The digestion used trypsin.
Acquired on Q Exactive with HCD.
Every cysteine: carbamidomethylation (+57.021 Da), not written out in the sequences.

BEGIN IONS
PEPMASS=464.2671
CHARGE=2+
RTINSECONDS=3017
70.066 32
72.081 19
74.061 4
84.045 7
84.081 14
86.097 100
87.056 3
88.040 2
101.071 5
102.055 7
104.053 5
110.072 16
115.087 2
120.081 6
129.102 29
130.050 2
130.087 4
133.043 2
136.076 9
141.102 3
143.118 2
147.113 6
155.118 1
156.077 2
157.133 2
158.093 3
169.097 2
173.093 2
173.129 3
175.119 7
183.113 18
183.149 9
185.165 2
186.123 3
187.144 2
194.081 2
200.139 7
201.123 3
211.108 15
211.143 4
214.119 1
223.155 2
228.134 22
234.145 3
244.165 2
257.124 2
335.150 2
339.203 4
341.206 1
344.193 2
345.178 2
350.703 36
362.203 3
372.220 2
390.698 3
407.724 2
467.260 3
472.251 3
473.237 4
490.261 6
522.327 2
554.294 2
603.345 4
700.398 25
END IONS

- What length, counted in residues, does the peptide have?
  Number of residues: 8.

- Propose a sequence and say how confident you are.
  LNPLQQSK - confident

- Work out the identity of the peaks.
  147.113 [y1], 234.145 [y2], 362.203 [y3], 490.261 [y4], 603.345 [y5], 700.398 [y6], 350.703 [y6++], 407.724 [y7++], 228.134 [b2], 129.102 [y1-H2O], 130.087 [y1-NH3], 344.193 [y3-H2O], 345.178 [y3-NH3], 472.251 [y4-H2O], 473.237 [y4-NH3], 211.108 [b2-NH3], 200.139 [a2], 183.149 [internal-PL-CO], 211.143 [internal-PL], 257.124 [internal-QQ], 339.203 [internal-PLQ], 467.260 [internal-PLQQ], 554.294 [internal-PLQQS], 70.066 [imm P], 84.045 [imm Q-NH3], 84.081 [imm K-NH3], 86.097 [imm L/I], 87.056 [imm N], 101.071 [imm Q]